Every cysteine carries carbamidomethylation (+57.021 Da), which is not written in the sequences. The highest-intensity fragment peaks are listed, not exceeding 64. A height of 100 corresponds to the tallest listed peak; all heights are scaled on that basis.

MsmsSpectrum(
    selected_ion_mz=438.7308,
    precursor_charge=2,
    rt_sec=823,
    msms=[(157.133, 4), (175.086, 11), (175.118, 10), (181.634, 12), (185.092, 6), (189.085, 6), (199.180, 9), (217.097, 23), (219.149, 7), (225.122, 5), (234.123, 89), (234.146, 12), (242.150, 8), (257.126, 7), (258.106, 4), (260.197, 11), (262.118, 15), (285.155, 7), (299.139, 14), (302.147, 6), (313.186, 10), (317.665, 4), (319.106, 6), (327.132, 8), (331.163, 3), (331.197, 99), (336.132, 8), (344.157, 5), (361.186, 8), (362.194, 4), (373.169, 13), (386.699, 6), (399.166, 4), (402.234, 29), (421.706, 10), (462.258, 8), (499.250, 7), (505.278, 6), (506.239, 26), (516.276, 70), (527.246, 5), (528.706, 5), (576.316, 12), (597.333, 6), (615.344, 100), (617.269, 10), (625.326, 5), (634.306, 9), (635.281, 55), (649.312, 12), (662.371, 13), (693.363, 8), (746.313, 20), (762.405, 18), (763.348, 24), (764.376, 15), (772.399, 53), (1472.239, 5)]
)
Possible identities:
1. NFVNAPSK, 0.99
Modified residues: none; Molecular formula: C39H61N11O12; Calculated mass: 875.4501 Da; Precursor error: -3.5 ppm; Bonds covered: 6 of 7; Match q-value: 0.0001; Source protein: ATF/CREB activator 2 (CST6, P40535); Protein's organism: Saccharomyces cerevisiae
Peak identities:
y2 +SK 234.146
y3 +P 331.197
y4 +A 402.234
y5 +N 516.276
y6 +V 615.344
y7 +F 762.405
b2 +NF 262.118
b3 +V 361.186
y3-H2O 313.186
y5-NH3 499.250
y6-H2O 597.333
b3-NH3 344.157
a2 234.123
int(PS) 185.092
int(VNA) 285.155

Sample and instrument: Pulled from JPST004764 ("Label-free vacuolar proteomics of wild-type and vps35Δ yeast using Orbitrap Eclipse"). The analysed material came from Saccharomyces cerevisiae. Conditions of this sample: strain: BY4741; material: isolated vacuoles; genotype: vps35 deletion; time: stationary phase. Cleaved with trypsin. Peptides were fragmented with HCD and the spectra were recorded on Orbitrap Eclipse.